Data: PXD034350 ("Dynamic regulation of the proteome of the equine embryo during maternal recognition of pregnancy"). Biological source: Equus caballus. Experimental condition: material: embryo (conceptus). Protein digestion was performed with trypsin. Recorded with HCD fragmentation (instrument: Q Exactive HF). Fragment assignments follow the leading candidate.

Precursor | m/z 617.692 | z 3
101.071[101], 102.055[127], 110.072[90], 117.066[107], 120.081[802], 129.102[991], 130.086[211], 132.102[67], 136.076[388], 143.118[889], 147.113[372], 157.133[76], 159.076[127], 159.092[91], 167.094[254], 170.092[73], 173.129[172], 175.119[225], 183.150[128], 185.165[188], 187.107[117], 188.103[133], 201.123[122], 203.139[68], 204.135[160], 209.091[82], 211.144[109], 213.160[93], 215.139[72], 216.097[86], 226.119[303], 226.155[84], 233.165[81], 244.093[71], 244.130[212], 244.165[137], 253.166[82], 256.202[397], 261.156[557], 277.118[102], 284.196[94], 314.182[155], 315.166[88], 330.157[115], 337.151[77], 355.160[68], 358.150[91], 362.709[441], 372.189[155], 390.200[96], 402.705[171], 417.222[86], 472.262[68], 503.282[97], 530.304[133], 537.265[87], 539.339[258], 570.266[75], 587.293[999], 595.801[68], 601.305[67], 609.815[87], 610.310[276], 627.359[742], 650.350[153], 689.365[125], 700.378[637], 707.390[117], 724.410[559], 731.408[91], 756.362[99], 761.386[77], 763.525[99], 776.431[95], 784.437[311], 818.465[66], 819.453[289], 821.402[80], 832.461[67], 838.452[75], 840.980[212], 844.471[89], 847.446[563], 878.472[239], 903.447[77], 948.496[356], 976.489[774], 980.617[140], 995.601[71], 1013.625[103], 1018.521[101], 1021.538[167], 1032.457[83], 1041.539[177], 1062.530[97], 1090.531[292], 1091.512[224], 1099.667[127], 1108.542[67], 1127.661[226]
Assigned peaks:
175.119,y1 +R
417.222,y4 +NGA
530.304,y5 +L
627.359,y6 +P
314.182,y6++
724.410,y7 +P
362.709,y7++
838.452,y8 +N
784.437,y14++
840.980,y15++ +L
284.196,b2 +[Carbamidomethyl]-IL
763.525,b6
1013.625,b8 +YS
1127.661,b9 +N
707.390,y7-NH3
832.461,y15-NH3++
995.601,b8-H2O
143.118,a1
256.202,a2
1099.667,a9
136.076,Imm-Y
Likeliest peptide: [Carbamidomethyl]-ILIRPLYSNPPLNGAR
Estimated confidence: moderate